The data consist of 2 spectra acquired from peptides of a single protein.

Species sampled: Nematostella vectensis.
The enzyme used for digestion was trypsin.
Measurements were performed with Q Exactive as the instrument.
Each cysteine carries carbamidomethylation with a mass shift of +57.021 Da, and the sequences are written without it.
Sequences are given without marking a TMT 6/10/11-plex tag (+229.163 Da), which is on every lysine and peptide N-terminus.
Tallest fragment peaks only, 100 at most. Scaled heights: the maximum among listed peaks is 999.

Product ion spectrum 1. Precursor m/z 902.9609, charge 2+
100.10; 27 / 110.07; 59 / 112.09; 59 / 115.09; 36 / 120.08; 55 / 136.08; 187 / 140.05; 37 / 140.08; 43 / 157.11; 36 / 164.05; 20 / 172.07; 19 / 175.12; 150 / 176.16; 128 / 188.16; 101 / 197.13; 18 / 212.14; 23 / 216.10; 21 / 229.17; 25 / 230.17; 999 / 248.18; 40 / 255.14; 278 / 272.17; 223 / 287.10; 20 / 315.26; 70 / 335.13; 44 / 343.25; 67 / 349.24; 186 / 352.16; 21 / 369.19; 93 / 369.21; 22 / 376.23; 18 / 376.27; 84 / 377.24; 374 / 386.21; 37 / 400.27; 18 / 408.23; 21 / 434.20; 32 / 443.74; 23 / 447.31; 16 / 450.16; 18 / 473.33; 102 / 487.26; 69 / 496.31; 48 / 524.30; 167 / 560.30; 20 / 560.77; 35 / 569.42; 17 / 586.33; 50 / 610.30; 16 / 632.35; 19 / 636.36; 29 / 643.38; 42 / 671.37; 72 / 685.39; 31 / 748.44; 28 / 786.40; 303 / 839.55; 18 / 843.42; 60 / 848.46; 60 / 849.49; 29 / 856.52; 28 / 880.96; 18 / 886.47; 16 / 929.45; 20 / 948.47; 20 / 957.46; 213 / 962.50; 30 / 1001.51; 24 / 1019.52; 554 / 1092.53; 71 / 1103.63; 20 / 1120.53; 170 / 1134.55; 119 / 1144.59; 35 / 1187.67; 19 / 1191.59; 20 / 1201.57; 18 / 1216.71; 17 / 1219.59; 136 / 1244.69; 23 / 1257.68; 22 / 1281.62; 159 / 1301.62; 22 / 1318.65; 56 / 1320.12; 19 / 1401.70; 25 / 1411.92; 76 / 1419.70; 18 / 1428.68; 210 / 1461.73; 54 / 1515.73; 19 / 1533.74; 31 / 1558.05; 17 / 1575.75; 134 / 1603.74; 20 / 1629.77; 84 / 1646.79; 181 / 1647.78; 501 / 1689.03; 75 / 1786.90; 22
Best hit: FFFN[Deamidated]GNYVVTNPR, 99%
Peak labels: 230.17 (whole tag), 1019.52 (y9), 377.24 (b1), 786.40 (b4), 255.14 (y2-NH3), 272.17 (y2), 957.46 (b6), 1428.68 (y12), 136.08 (immonium Y), 349.24 (a1), 1120.53 (b7), 524.30 (b2), 1281.62 (y11), 175.12 (y1), 1219.59 (b8), 1134.55 (y10), 369.19 (y3-NH3), 671.37 (b3), 1092.53 (a7), 487.26 (y4), 843.42 (b5), 848.46 (y7), 112.09 (immonium R-NH3), 1318.65 (b9), 120.08 (immonium F), 586.33 (y5), 496.31 (a2), 335.13 (int. GNY), 643.38 (a3), 386.21 (y3), 157.11 (y1-H2O), 434.20 (int. GNYV), 1533.74 (b11), 685.39 (y6), 962.50 (y8), 1401.70 (b10-H2O), 1001.51 (y9-H2O), 1301.62 (b9-NH3), 216.10 (int. TN), 287.10 (int. N[Deamidated]GN), 1515.73 (b11-H2O), 172.07 (int. GN), 450.16 (int. N[Deamidated]GNY), 1419.70 (b10)

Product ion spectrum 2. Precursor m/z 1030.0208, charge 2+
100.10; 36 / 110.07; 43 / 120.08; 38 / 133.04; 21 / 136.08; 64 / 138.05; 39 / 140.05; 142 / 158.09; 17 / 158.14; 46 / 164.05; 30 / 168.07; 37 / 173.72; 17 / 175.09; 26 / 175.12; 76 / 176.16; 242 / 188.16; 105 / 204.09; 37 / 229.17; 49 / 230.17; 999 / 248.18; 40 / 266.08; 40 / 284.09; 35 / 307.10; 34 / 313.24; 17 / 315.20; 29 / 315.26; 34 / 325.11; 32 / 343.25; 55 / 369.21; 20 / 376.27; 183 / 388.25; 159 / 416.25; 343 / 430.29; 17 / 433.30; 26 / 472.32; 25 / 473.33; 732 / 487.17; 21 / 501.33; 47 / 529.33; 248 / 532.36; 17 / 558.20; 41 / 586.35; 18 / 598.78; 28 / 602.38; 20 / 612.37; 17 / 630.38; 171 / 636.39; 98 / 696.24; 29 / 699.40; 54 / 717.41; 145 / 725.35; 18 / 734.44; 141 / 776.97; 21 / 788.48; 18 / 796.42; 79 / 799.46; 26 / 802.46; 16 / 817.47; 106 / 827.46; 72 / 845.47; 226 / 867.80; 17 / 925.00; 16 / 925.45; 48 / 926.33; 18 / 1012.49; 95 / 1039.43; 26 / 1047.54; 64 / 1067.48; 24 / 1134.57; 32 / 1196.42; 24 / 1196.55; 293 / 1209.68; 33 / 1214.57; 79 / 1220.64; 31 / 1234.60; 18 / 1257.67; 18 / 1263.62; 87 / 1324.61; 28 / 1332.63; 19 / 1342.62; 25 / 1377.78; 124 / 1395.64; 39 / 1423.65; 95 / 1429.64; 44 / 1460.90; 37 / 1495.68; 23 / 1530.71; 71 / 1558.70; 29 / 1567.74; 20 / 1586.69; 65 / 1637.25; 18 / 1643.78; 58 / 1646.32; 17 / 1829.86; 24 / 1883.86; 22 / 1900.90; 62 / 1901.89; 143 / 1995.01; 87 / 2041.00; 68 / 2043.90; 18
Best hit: WLTSQW[Oxidation]SECYPK, 90%
Peak labels: 230.17 (whole tag), 473.33 (y2), 416.25 (b1), 1196.55 (y7-H2O), 529.33 (b2), 845.47 (b5), 376.27 (y1), 630.38 (b3), 388.25 (a1), 717.41 (b4), 817.47 (a5), 636.39 (y3), 1012.49 (y6), 1423.65 (b9), 1263.62 (b8), 1214.57 (y7), 796.42 (y4), 827.46 (b5-H2O), 1530.71 (y10), 1047.54 (b6), 136.08 (immonium Y), 1643.78 (y11), 699.40 (b4-H2O), 925.45 (y5), 501.33 (a2), 1395.64 (a9), 1134.57 (b7), 1324.61 (y8-H2O), 598.78 (y7-H2O 2+), 1342.62 (y8), 133.04 (immonium C(cam)), 602.38 (a3), 612.37 (b3-H2O)

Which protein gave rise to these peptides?
PLAC domain-containing protein (NEMVEDRAFT_v1g99266, A7RZX8).

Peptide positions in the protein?
FFFNGNYVVTNPR (170-182), WLTSQWSECYPK (369-380).

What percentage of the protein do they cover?
The coverage comes to 25 of 530 residues, or 5%.